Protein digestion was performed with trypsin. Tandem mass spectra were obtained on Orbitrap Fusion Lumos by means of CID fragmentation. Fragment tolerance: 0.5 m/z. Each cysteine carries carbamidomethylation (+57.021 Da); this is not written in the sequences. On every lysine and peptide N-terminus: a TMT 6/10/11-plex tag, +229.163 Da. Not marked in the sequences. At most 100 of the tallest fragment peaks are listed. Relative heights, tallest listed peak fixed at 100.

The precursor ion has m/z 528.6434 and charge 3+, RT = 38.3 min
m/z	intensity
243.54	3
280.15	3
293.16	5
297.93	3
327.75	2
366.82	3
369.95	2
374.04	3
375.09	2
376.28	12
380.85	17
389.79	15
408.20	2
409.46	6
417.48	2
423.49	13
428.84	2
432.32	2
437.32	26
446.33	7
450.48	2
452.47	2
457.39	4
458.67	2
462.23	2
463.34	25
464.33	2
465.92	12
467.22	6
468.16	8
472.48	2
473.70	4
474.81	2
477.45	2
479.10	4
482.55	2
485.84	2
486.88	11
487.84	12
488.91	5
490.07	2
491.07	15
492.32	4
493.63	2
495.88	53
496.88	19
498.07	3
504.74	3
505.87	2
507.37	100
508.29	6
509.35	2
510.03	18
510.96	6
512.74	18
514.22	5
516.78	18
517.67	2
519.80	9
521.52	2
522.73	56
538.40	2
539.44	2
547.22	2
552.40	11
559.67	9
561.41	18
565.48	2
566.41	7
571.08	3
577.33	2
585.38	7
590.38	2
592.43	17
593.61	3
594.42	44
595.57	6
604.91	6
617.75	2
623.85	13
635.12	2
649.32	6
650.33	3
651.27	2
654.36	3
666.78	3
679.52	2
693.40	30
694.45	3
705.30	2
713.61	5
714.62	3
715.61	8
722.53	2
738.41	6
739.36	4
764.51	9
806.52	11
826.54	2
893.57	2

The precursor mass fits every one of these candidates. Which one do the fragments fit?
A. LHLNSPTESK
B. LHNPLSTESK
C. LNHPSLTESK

C, which is LNHPSLTESK.

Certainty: 99%
Labelled peaks: 376.28 -> y(1), 463.34 -> y(2), 592.43 -> y(3), 693.40 -> y(4), 806.52 -> y(5), 893.57 -> y(6), 495.88 -> y(7)^2, 457.39 -> b(2), 594.42 -> b(3), 389.79 -> b(5)^2, 561.41 -> b(8)^2, 486.88 -> y(7)-H2O^2, 577.33 -> b(3)-NH3, 380.85 -> b(5)-H2O^2, 437.32 -> b(6)-H2O^2, 552.40 -> b(8)-H2O^2, 566.41 -> a(3), 522.73 -> precursor-H2O^3, 464.33 -> y(2) 13C, 593.61 -> y(3) 13C, 595.57 -> b(3) 13C, 694.45 -> y(4) 13C